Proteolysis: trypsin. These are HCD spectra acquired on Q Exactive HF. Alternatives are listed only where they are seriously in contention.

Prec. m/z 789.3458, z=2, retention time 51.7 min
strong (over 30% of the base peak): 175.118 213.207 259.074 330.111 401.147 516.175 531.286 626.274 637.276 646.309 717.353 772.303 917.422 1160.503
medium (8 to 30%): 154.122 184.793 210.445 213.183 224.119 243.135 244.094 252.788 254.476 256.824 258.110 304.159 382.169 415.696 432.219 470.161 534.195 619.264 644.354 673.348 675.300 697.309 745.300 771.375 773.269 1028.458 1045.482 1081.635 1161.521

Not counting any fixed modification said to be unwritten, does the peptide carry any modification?
Yes. Present: oxidation on M2.

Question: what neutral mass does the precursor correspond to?
1576.677 Da, calculated as (m/z − 1.00728) × 2.

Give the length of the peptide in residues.
Its length is 14 residues.

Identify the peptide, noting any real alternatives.
QM[Oxidation]AADQEAADVQER (prob. 99%)

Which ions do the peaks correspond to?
[(330.111, "b3-NH3"), (917.422, "y8"), (717.353, "y6"), (259.074, "b2-NH3"), (646.309, "y5"), (772.303, "b7-H2O"), (516.175, "b5-NH3"), (401.147, "b4-NH3"), (1160.503, "y10"), (175.118, "y1"), (531.286, "y4"), (1028.458, "y9-NH3"), (432.219, "y3"), (773.269, "b7-NH3"), (304.159, "y2"), (1045.482, "y9")]

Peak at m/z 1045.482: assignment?
The ion y9 accounts for m/z 1045.482: the last 9 residues (QEAADVQER), charge 1+.

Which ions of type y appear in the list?
y1, y2, y3, y4, y5, y6, y8, y9 and y10.

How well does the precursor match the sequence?
Error -1.1 ppm vs. calculated m/z 789.3467.

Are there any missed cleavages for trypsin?
Missed sites: 0.